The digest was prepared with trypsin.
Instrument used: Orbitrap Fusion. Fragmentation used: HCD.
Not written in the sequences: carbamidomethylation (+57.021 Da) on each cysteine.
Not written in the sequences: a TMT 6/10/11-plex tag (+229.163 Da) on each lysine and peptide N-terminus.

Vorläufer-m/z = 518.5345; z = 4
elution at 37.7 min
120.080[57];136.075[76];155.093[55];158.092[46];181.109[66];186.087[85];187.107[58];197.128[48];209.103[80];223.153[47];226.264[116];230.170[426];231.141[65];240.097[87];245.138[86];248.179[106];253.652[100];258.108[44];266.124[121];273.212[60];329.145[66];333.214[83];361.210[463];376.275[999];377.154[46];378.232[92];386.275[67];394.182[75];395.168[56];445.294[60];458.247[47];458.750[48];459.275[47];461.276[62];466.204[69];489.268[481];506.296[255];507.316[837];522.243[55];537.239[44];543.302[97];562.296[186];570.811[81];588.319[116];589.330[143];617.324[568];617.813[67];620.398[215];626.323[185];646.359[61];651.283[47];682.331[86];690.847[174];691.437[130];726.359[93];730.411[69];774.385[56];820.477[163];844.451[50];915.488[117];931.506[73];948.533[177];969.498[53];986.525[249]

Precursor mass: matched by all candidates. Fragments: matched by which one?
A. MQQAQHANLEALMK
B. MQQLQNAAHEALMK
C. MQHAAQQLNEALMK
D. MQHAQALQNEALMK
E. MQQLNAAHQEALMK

E, which is MQQLNAAHQEALMK.

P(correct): 99%
Ion assignments: 158.092 = int NA-CO, 181.109 = int AH-CO, 186.087 = int NA, 209.103 = int AH, 230.170 = cleaved tag, 240.097 = int QE-H2O, 258.108 = int QE, 266.124 = int HQ, 329.145 = int QEA, 333.214 = a1, 361.210 = b1, 376.275 = y1, 377.154 = int HQE-H2O, 394.182 = int NAAH, 395.168 = int HQE, 461.276 = a2, 466.204 = int AHQE, 489.268 = b2, 507.316 = y2, 543.302 = y7^2, 562.296 = b8^2, 589.330 = a3, 617.324 = b3, 617.813 = b9-NH3^2, 620.398 = y3, 626.323 = b9^2, 682.331 = b10-NH3^2, 690.847 = b10^2, 691.437 = y4, 726.359 = b11^2, 730.411 = b4, 774.385 = b12-NH3^2, 820.477 = y5, 844.451 = b5, 915.488 = b6, 931.506 = y6-NH3, 948.533 = y6, 969.498 = b7-NH3, 986.525 = b7